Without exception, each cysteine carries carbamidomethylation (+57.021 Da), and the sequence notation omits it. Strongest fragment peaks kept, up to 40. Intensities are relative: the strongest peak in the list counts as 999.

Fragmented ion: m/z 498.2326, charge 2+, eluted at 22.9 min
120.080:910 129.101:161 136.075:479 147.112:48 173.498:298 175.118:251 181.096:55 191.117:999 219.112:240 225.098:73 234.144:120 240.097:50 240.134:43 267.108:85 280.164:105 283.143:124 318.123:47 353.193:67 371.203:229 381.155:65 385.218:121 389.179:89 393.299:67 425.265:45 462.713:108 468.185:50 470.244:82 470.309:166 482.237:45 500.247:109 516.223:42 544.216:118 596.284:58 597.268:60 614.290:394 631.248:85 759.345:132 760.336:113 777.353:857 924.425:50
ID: AFYNEHSK
Confidence in the match: high
PTMs: none; Molecular formula: C45H62N12O14; Calculated mass: 994.4508 Da; Explained intensity: 77%; Cleavages seen: 7 of 7; Protein: Integrin alpha-X (Itgax, Q9QXH4)
Peak annotations: 147.11: y1 | 234.14: y2 | 371.20: y3 | 500.25: y4 | 614.29: y5 | 777.35: y6 | 389.18: y6²⁺ | 924.43: y7 | 462.71: y7²⁺ | 219.11: b2 | 129.10: y1-H2O | 353.19: y3-H2O | 482.24: y4-H2O | 596.28: y5-H2O | 597.27: y5-NH3 | 759.35: y6-H2O | 760.34: y6-NH3 | 191.12: a2 | 225.10: int HS | 267.11: int EH | 468.19: int NEHS | 544.22: int YNEH | 120.08: imm(F) | 136.08: imm(Y)

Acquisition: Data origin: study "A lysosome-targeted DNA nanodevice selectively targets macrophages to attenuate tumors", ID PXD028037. Source organism: Mus musculus. The protease here was trypsin. Mass spectrometer Orbitrap Fusion Lumos, fragmentation HCD.